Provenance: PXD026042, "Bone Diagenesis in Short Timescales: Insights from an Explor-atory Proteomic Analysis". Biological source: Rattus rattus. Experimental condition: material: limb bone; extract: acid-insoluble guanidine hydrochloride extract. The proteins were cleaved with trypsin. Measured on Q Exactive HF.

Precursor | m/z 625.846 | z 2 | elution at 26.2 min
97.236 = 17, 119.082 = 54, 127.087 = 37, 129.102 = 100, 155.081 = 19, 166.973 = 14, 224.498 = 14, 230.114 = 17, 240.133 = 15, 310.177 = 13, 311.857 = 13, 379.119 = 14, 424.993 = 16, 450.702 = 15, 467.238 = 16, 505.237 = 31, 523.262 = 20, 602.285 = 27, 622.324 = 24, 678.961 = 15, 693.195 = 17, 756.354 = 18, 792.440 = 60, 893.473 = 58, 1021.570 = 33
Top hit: TQKTGIVSGFGR (0.90)
Mods: none
Elemental formula: C54H91N17O17
Calculated monoisotopic mass: 1249.6779 Da
Share of listed intensity explained: 31%
Termini: one end was not made by the enzyme
Peak identities:
97.236 = 17 (unknown), 119.082 = 54 (unknown), 127.087 = 37 (unknown), 129.102 = 100 (unknown), 155.081 = 19 (unknown), 166.973 = 14 (unknown), 224.498 = 14 (unknown), 230.114 = 17 (b2), 240.133 = 15 (unknown), 310.177 = 13 (unknown), 311.857 = 13 (unknown), 379.119 = 14 (unknown), 424.993 = 16 (unknown), 450.702 = 15 (unknown), 467.238 = 16 (unknown), 505.237 = 31 (unknown), 523.262 = 20 (y5), 602.285 = 27 (unknown), 622.324 = 24 (y6), 678.961 = 15 (unknown), 693.195 = 17 (unknown), 756.354 = 18 (unknown), 792.440 = 60 (y8), 893.473 = 58 (y9), 1021.570 = 33 (y10)